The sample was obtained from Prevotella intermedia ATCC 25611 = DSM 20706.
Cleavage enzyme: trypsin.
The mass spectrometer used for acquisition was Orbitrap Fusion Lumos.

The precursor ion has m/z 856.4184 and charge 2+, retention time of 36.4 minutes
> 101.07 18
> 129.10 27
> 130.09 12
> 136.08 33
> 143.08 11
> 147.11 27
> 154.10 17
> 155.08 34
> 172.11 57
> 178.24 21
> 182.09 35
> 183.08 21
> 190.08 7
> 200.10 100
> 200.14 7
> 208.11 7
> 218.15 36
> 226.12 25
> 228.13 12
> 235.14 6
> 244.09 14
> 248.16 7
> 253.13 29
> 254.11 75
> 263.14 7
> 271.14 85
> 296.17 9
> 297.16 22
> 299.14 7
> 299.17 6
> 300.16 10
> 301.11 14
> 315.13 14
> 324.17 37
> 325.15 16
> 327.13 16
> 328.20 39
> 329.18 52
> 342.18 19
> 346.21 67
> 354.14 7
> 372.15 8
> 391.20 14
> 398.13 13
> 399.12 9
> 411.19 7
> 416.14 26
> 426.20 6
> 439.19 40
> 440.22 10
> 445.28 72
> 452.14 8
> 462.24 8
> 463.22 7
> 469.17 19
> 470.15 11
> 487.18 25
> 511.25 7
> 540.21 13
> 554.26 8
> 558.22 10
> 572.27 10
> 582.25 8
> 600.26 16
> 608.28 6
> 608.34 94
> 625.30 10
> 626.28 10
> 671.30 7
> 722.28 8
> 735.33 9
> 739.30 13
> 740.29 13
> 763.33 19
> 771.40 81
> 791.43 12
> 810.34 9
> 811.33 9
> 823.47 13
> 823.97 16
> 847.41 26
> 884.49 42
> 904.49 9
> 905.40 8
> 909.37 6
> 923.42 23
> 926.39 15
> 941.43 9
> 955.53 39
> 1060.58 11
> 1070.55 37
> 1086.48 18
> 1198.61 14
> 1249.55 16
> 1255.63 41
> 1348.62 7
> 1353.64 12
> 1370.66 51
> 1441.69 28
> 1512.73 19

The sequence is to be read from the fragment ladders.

The uncharged mass of the precursor at m/z 856.4184 (2+) is 1710.822 Da.

Reading from the C-terminal end, the y series starts at water plus a proton (19.018):
y1 147.11: +128.09 = K
y2 218.15: +71.04 = A
y3 346.21: +128.06 = Q
y4 445.28: +99.07 = V
y5 608.34: +163.06 = Y
y6 771.40: +163.06 = Y
y7 884.49: +113.09 = L/I
y8 955.53: +71.04 = A
y9 1070.55: +115.02 = D
y10 1198.61: +128.06 = Q
y11 1255.63: +57.02 = G
y12 1370.66: +115.03 = maybe D
y13 1441.69: +71.03 = A
y14 1512.73: +71.04 = A
Subtract the last y ion from the whole peptide (MH+): 199.10 = maybe A + Q; order not shown

b series from the N-terminal end, starting value H+ (1.007):
b2 200.10: +199.09 = maybe A + Q; order not shown
b3 271.14: +71.04 = A
b4 342.18: +71.04 = A
b? 941.43: +599.25 = a gap, left open

What the steps support is <199.09>AA<115.03>GQDALYYVQAK; they leave the rest open. L is written for L/I.

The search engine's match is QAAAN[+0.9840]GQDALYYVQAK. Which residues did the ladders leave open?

The gap of 199.09 is QA, calculated 199.096.
The gap of 115.03 is N[+0.9840], calculated 115.027.
Its calculated mass is 1710.821 Da, and the precursor gives 1710.822.

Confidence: 99%
Peak identities:
ion	m/z
a1	101.07
y1-H2O	129.10
y1-NH3	130.09
imm Y	136.08
int AA	143.08
y1	147.11
a2	172.11
b2-H2O	182.09
b2-NH3	183.08
b2	200.10
y2-H2O	200.14
y2	218.15
int VQ	228.13
int YV-CO	235.14
int QD	244.09
b3-H2O	253.13
b3-NH3	254.11
int YV	263.14
b3	271.14
int YY-CO	299.14
int VQA	299.17
int DAL	300.16
int N[+0.9840]GQ	301.11
int QDA	315.13
b4-H2O	324.17
b4-NH3	325.15
int YY	327.13
y3-H2O	328.20
y3-NH3	329.18
b4	342.18
y3	346.21
int AN[+0.9840]GQ	372.15
int YVQ	391.20
int N[+0.9840]GQD	416.14
int YYV	426.20
b5-H2O	439.19
int LYY	440.22
y4	445.28
int YVQA	462.24
int DALY	463.22
int ALYY	511.25
int YYVQ	554.26
y5	608.34
b8-H2O	739.30
b8-NH3	740.29
y6	771.40
b9-H2O	810.34
prec-H2O²⁺	847.41
y7	884.49
b10-H2O	923.42
b10	941.43
y8	955.53
y9	1070.55
b11-H2O	1086.48
y10	1198.61
b12-H2O	1249.55
y11	1255.63
b13-H2O	1348.62
y12-NH3	1353.64
y12	1370.66
y13	1441.69
y14	1512.73